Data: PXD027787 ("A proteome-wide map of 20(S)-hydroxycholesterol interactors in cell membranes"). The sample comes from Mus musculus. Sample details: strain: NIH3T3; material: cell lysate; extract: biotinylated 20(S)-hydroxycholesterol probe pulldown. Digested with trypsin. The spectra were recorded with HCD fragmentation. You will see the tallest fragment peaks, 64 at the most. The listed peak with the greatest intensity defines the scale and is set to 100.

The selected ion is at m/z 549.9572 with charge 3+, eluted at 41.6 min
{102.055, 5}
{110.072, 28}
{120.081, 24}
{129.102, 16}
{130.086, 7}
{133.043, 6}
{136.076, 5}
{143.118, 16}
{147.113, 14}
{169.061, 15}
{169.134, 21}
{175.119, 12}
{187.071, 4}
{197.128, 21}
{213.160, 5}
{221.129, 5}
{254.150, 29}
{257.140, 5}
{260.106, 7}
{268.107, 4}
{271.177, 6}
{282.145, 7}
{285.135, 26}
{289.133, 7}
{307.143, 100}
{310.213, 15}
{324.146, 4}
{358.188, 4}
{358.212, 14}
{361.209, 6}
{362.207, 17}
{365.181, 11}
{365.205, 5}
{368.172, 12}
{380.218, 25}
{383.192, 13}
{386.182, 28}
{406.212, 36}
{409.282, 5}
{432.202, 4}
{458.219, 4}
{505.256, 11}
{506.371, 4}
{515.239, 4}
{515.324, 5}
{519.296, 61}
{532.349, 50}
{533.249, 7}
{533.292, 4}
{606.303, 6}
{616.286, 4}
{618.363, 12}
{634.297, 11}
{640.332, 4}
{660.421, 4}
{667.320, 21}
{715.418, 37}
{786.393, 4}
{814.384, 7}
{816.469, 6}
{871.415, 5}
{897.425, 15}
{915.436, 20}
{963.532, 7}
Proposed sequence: EGITFHFTPVLVC(+57.02)K
Conf.: near certain, 99%
Formula: C77H118N18O20S | Calculated monoisotopic mass: 1646.8490 Da | Explained intensity: 71% | Backbone bonds with an ion: 9 of 13 | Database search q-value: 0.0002 | Protein match: ADP-dependent glucokinase (Adpgk, Q8VDL4) | Position in protein: 458-471 | Species: Mus musculus | Measured neutral mass: 1646.850 Da
Fragment assignments:
{102.055, 5} (a_1)
{110.072, 28} (immonium H)
{120.081, 24} (immonium F)
{129.102, 16} (y_1-H2O)
{130.086, 7} (y_1-NH3)
{133.043, 6} (immonium C(cam))
{136.076, 5} (?)
{143.118, 16} (?)
{147.113, 14} (y_1)
{169.061, 15} (b_2-H2O)
{169.134, 21} (PV-CO internal)
{175.119, 12} (?)
{187.071, 4} (b_2)
{197.128, 21} (PV internal)
{213.160, 5} (VL internal)
{221.129, 5} (?)
{254.150, 29} (?)
{257.140, 5} (FH-CO internal)
{260.106, 7} (VC(+57.02) internal)
{268.107, 4} (?)
{271.177, 6} (?)
{282.145, 7} (b_3-H2O)
{285.135, 26} (FH internal)
{289.133, 7} (y_2-H2O)
{307.143, 100} (y_2)
{310.213, 15} (PVL internal)
{324.146, 4} (?)
{358.188, 4} (?)
{358.212, 14} (y_6(2+))
{361.209, 6} (?)
{362.207, 17} (ITF internal)
{365.181, 11} (?)
{365.205, 5} (?)
{368.172, 12} (TFH-H2O internal)
{380.218, 25} (?)
{383.192, 13} (b_4-H2O)
{386.182, 28} (TFH internal)
{406.212, 36} (y_3)
{409.282, 5} (PVLV internal)
{432.202, 4} (FHF internal)
{458.219, 4} (b_8-H2O(2+))
{505.256, 11} (?)
{506.371, 4} (?)
{515.239, 4} (?)
{515.324, 5} (?)
{519.296, 61} (y_4)
{532.349, 50} (?)
{533.249, 7} (TFHF internal)
{533.292, 4} (?)
{606.303, 6} (?)
{616.286, 4} (?)
{618.363, 12} (y_5)
{634.297, 11} (?)
{640.332, 4} (?)
{660.421, 4} (?)
{667.320, 21} (b_6-H2O)
{715.418, 37} (y_6)
{786.393, 4} (?)
{814.384, 7} (b_7-H2O)
{816.469, 6} (y_7)
{871.415, 5} (?)
{897.425, 15} (?)
{915.436, 20} (b_8-H2O)
{963.532, 7} (y_8)